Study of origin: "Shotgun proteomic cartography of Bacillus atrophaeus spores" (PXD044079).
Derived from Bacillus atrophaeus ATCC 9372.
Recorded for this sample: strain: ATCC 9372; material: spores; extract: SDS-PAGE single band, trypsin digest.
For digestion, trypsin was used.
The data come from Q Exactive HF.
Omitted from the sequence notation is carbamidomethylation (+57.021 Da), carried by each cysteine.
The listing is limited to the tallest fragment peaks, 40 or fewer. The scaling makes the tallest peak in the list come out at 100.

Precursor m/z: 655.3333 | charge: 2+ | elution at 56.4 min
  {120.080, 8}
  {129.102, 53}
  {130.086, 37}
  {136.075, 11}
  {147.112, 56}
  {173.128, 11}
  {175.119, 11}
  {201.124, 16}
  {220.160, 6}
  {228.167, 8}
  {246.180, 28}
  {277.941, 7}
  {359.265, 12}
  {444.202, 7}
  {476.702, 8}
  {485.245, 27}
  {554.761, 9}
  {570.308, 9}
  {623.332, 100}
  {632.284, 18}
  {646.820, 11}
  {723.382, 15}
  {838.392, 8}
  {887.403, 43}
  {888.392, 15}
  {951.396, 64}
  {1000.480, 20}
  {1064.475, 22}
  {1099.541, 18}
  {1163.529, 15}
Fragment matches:
147.112 y1+ +K
246.180 y2+ +V
359.265 y3+ +I
485.245 b4+
632.284 b5+ +M[Oxidation]
951.396 b8+ +FGD
1064.475 b9+ +I
129.102 y1-H2O+
130.086 y1-NH3+
887.403 b8-CH4SO+
1000.480 b9-CH4SO+
623.332 precursor-CH4SO++
646.820 precursor-NH3++
120.080 immonium F
Assignment: RVNDM[Oxidation]FGDIVK
Match confidence: 0.99
Elemental formula: C56H92N16O18S
Monoisotopic mass: 1308.6496 Da
Precursor error: +1.9 ppm
Share of listed intensity explained: 74%
Bond coverage: 5 of 10
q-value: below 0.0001
Species: Bacillus atrophaeus